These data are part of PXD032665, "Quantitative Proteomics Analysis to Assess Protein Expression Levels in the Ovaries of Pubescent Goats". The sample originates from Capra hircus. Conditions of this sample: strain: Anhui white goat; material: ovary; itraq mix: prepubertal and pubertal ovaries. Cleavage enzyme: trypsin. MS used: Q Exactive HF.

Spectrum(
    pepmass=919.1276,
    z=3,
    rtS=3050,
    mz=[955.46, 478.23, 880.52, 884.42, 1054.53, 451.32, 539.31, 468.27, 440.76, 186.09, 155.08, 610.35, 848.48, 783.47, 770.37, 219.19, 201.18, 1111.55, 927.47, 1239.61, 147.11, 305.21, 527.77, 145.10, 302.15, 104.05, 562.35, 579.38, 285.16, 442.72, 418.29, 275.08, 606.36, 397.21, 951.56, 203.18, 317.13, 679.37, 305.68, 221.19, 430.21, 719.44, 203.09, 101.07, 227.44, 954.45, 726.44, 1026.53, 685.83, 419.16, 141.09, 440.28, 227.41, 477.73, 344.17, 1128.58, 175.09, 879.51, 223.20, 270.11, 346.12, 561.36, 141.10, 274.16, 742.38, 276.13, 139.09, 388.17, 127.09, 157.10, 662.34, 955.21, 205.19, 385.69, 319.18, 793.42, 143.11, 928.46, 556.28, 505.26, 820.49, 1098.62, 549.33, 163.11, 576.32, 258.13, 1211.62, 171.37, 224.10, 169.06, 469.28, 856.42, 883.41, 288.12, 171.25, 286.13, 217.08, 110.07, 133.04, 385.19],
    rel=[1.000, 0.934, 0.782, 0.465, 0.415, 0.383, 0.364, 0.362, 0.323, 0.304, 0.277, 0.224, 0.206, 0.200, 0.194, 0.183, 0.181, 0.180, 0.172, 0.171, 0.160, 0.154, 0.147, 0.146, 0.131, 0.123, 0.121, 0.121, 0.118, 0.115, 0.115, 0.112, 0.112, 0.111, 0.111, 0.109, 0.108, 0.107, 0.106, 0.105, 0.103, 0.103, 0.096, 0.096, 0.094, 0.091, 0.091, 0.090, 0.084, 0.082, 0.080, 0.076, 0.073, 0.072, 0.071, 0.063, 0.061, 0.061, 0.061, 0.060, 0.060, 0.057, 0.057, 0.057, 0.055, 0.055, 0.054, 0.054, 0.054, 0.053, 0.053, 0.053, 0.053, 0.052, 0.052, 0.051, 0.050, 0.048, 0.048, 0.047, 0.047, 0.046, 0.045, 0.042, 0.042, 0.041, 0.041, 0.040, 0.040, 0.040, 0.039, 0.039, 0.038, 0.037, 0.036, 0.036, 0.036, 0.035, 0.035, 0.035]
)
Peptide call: [iTRAQ8plex]-YAAC[Carbamidomethyl]NAVGQMATDFAPGFQK[iTRAQ8plex] (confidence 0.99)
Modifications: an iTRAQ 8-plex tag on the N-terminus, carbamidomethylation on C4 and an iTRAQ 8-plex tag on K20; Chemical formula: C108[13C]14H187N31[15N]2O35S2; Monoisotopic mass: 2754.3719 Da; Mass error: -4.0 ppm; Explained intensity: 60%; Backbone bonds with an ion: 16 of 19; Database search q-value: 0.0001; Neutral mass: 2754.361 Da; Residues whose order the peaks leave open: M10-D13
Peak labels: y1 (451.32), y2 (579.38), y3 (726.44), y4 (783.47), y5 (880.52), y5 2+ (440.76), y6 (951.56), y7 (1098.62), b1 (468.27), b2 (539.31), b3 (610.35), b4 (770.37), b5 (884.42), b6 (955.46), b7 (1054.53), b8 (1111.55), b9 (1239.61), y2-H2O (561.36), y2-NH3 (562.35), y15-H2O 2+ (927.47), a1 (440.28), a4 (742.38), a5 (856.42), a7 (1026.53), int PG-CO (127.09), int PG (155.08), int VG (157.10), int MA-CO (175.09), int NA (186.09), int MA (203.09), int TD (217.08), int ATD-H2O (270.11), int C[Carbamidomethyl]N (275.08), int FQ (276.13), int NAV (285.16), int ATD (288.12), int PGF (302.15), int GQM (317.13), int GQMA (388.17), int PGFQ (430.21), immonium Q (101.07), immonium M (104.05), immonium C(cam) (133.04)